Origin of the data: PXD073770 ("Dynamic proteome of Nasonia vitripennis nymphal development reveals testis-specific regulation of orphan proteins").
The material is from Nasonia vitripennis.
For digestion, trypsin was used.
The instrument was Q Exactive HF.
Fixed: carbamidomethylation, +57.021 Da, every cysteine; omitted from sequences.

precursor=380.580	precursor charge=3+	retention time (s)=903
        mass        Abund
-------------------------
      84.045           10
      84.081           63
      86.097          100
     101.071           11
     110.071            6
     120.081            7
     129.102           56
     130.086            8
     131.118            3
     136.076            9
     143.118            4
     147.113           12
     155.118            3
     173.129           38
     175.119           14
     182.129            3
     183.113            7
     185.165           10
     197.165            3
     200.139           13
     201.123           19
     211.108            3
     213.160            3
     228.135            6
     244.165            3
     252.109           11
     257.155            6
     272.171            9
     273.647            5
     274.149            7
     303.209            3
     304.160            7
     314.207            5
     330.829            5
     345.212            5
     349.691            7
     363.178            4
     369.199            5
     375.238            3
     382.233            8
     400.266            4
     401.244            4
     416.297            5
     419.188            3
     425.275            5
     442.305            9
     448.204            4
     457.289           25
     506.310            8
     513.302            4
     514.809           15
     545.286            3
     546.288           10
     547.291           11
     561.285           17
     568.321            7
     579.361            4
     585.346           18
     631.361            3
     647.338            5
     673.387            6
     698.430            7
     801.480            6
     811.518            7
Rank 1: KTVLIQGPRK
Conf.: 0.99
Could also be: none close
PTMs: none; Formula: C51H94N16O13; Bonds covered: 8 of 9; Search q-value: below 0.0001; Residues whose order the peaks leave open: T2-V3
Assigned peaks: {"imm L/I": 86.10, "imm K-NH3": 84.08, "y1-H2O": 129.10, "y4": 457.29, "y5": 585.35, "y1": 147.11, "imm Q": 101.07, "imm Q-NH3": 84.05, "b4": 442.31, "y1-NH3": 130.09, "y9^2": 506.31, "y7": 811.52, "y6": 698.43, "y5-NH3": 568.32, "int(TVL)": 314.21, "b4-NH3": 425.28, "y3": 400.27, "y2": 303.21}